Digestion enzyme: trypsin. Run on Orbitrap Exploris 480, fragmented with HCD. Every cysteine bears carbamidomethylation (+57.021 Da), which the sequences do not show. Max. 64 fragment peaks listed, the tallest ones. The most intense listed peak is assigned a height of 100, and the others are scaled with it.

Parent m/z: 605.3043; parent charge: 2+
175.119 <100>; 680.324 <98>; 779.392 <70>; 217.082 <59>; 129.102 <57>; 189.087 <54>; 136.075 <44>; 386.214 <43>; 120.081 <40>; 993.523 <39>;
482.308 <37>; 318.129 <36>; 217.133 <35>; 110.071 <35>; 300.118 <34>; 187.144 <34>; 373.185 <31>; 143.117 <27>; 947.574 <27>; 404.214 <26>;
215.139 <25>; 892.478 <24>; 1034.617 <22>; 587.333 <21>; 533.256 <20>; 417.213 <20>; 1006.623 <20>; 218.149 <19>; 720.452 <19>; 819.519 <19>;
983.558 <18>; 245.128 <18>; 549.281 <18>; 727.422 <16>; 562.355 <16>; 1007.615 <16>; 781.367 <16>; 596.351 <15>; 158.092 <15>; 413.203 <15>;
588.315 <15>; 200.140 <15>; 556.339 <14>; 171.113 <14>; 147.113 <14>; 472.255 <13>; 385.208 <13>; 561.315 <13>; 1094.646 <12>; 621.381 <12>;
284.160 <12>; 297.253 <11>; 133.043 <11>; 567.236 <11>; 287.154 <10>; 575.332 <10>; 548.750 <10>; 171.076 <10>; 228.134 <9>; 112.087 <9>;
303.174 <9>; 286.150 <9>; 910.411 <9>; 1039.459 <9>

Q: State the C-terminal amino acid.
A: Lysine, K.

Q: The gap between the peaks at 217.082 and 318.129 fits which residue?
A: The peaks are 101.047 apart, matching threonine (T) with residue mass 101.048.

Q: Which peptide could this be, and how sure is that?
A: SETLVFEGEAK - near certain, 99%

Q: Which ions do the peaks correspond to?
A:
ion	m/z
y1 +K	147.113
y2 +A	218.149
y4 +GE	404.214
y5 +E	533.256
y6 +F	680.324
y7 +V	779.392
y8 +L	892.478
y9 +T	993.523
b2 +SE	217.082
b3 +T	318.129
y1-H2O	129.102
y2-H2O	200.140
b3-H2O	300.118
b4-H2O	413.203
a2	189.087
F immonium	120.081

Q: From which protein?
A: BnaA05g27200D protein (BnaA05g27200D, A0A078F604, Brassica napus), residues 134 to 144.

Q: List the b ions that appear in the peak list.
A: b2 and b3.